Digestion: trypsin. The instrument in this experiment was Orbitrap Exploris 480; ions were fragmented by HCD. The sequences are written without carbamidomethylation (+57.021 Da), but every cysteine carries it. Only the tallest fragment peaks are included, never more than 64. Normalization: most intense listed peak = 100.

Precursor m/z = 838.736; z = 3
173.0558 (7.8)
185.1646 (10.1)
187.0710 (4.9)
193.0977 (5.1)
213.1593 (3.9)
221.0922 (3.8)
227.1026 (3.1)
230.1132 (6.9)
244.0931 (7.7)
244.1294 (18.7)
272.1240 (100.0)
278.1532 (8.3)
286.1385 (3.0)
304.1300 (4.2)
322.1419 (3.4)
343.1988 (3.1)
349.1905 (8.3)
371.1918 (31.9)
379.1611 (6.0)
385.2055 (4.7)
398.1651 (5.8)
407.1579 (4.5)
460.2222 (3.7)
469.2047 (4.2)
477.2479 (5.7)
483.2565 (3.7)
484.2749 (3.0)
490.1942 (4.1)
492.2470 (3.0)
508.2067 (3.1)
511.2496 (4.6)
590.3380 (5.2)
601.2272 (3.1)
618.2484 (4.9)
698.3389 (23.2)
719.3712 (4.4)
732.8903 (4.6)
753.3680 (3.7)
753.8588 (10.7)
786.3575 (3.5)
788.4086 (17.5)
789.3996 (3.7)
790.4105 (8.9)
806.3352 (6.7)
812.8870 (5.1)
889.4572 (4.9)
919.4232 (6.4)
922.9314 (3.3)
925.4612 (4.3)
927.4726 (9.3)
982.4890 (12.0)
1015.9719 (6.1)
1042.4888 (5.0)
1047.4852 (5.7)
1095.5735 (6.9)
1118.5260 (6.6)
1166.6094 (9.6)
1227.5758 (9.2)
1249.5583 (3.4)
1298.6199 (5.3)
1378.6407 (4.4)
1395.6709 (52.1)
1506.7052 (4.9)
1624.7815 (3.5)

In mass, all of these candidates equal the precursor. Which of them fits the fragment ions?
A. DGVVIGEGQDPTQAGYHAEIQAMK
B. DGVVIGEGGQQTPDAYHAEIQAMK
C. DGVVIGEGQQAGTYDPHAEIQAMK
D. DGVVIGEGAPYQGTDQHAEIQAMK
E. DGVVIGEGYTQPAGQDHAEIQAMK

DGVVIGEGYTQPAGQDHAEIQAMK, choice E. Number of matched b and y ions: 13 for A, 13 for B, 13 for C, 13 for D and 20 for E.

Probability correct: 99%
Explained peaks:
m/z 173.0558: b2
m/z 185.1646: VI-28 internal
m/z 187.0710: GE internal
m/z 193.0977: GY-28 internal
m/z 213.1593: VI internal
m/z 221.0922: GY internal
m/z 230.1132: TQ internal
m/z 244.0931: QD internal
m/z 244.1294: a3
m/z 272.1240: b3
m/z 278.1532: y2
m/z 304.1300: GYT-18 internal
m/z 322.1419: GYT internal
m/z 343.1988: a4
m/z 349.1905: y3
m/z 371.1918: b4
m/z 407.1579: GEGY internal
m/z 460.2222: y4-17
m/z 469.2047: PAGQD internal
m/z 477.2479: y4
m/z 484.2749: b5
m/z 590.3380: y5
m/z 698.3389: y13(2+)
m/z 719.3712: y6
m/z 753.3680: y14-18(2+)
m/z 753.8588: y14-17(2+)
m/z 790.4105: y7
m/z 812.8870: y15(2+)
m/z 922.9314: y17(2+)
m/z 927.4726: y8
m/z 1015.9719: y19(2+)
m/z 1042.4888: y9
m/z 1227.5758: y11
m/z 1298.6199: y12
m/z 1378.6407: y13-17
m/z 1395.6709: y13
m/z 1506.7052: y14-17
m/z 1624.7815: y15